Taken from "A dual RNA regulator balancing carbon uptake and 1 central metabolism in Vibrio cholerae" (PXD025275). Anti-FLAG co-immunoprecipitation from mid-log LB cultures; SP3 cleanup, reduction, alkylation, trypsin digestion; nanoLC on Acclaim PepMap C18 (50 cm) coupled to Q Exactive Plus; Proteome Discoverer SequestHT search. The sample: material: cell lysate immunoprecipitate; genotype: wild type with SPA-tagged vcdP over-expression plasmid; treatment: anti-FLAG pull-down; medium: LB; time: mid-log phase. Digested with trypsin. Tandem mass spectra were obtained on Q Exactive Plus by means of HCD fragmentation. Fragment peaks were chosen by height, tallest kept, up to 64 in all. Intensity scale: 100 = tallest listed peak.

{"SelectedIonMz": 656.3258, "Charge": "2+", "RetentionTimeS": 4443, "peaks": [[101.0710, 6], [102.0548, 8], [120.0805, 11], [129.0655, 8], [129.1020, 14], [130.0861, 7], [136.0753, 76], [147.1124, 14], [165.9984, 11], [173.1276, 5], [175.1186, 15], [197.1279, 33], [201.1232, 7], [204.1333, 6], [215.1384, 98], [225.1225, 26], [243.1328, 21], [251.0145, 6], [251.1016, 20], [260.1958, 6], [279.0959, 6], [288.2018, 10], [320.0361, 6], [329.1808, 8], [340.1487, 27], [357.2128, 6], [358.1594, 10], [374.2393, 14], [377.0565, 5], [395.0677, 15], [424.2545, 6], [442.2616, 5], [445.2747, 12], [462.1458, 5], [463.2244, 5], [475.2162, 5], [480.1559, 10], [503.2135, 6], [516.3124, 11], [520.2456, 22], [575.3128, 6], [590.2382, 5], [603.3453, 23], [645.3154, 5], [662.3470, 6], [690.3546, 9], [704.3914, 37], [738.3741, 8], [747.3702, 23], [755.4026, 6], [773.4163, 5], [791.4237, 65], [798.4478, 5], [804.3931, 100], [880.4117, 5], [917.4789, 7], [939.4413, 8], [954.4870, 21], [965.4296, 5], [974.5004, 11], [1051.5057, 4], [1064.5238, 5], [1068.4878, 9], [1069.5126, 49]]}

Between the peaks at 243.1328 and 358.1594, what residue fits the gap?
The difference is 115.0266, which corresponds to aspartate (D), residue mass 115.0269.

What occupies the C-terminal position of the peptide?
That is lysine (K).

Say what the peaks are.
215.1384 (a2+), 136.0753 (immonium Y), 791.4237 (y8+), 1069.5126 (y10+), 704.3914 (y7+), 340.1487 (b3-H2O+), 225.1225 (b2-H2O+), 603.3453 (y6+), 954.4870 (y9+), 243.1328 (b2+), 251.1016 (internal-YS), 129.1020 (y1-H2O+), 374.2393 (y3+), 147.1124 (y1+), 445.2747 (y4+), 516.3124 (y5+), 358.1594 (b3+), 102.0548 (a1+), 130.0861 (y1-NH3+), 279.0959 (internal-DY), 260.1958 (y2+), 357.2128 (y3-NH3+), 503.2135 (b4-H2O+), 773.4163 (y8-H2O+), 590.2382 (b5-H2O+), 1051.5057 (y10-H2O+)

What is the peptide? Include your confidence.
  EIDYSTSAANIK - secure

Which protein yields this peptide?
Plasmid-related protein (VC_0490, Q9KUM5), residues 272 to 283.

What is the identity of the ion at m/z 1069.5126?
The ion observed at m/z 1069.5126 is y10+. It represents the last 10 residues (DYSTSAANIK), charge 1+.

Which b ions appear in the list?
b2 and b3.